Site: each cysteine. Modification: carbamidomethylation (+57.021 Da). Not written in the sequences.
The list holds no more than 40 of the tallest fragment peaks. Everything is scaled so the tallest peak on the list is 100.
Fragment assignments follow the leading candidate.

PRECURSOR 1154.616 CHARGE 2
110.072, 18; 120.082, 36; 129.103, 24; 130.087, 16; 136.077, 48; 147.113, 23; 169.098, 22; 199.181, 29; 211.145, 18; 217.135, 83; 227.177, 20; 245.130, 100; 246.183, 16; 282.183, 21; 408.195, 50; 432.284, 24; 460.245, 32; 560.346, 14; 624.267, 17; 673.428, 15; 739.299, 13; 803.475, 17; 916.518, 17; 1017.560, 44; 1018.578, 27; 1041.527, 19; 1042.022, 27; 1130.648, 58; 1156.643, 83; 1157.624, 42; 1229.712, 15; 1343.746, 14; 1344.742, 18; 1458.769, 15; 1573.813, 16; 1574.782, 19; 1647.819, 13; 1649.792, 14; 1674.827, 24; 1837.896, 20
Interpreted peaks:
147.11 y1
246.18 y2
432.28 y4
560.35 y5
673.43 y6
916.52 y8
1017.56 y9
1130.65 y10
1229.71 y11
1343.75 y12
1458.77 y13
1573.81 y14
1041.53 y18++
227.18 b2
129.10 y1-H2O
130.09 y1-NH3
199.18 a2
211.15 LP internal
217.14 PF-CO internal
245.13 PF internal
408.20 PFY internal
624.27 PFYTD internal
739.30 PFYTDD internal
120.08 Imm-F
136.08 Imm-Y
1042.02 y18++ 13C
1344.74 y12 13C
Best hit: LLPFYTDDNVITNELQSVVK 0.99
Chemical formula: C105H166N24O34 | Cleavages seen: 13 of 19 | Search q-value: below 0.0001 | Protein's organism: Candida albicans | Neutral mass: 2307.217 Da

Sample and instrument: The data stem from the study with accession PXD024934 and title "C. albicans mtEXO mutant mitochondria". This sample is of Candida albicans origin. Sample details: material: isolated mitochondria; extract: FASP trypsin digest. Digestion was done with trypsin. Run on LTQ Orbitrap Elite, fragmented with HCD.